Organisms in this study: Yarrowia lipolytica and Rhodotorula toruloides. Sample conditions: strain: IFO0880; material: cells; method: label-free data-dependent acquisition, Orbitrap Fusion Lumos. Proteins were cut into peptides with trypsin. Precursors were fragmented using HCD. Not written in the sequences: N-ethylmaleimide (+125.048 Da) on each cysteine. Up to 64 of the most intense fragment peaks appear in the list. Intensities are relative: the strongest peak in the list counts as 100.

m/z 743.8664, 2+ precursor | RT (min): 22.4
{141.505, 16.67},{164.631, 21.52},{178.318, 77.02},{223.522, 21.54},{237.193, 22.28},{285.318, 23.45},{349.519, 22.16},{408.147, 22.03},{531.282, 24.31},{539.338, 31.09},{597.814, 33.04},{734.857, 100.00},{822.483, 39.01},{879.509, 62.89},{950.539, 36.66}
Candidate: EYDEAGPSVVHRK, probability 99%
Modified residues: none; Calculated mass: 1485.7212 Da; Precursor mass error: -2.0 ppm; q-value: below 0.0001; Taxon: Rhodotorula toruloides; Observed mass: 1485.718 Da; Order not shown by the fragments: E1-Y2, P7-V9, V10-K13
Fragment annotation:
{141.505, 16.67} <none>,{164.631, 21.52} <none>,{178.318, 77.02} <none>,{223.522, 21.54} <none>,{237.193, 22.28} <none>,{285.318, 23.45} <none>,{349.519, 22.16} <none>,{408.147, 22.03} <b3>,{531.282, 24.31} <y10-H2O²⁺>,{539.338, 31.09} <y4>,{597.814, 33.04} <y11²⁺>,{734.857, 100.00} <precursor-H2O²⁺>,{822.483, 39.01} <y7>,{879.509, 62.89} <y8>,{950.539, 36.66} <y9>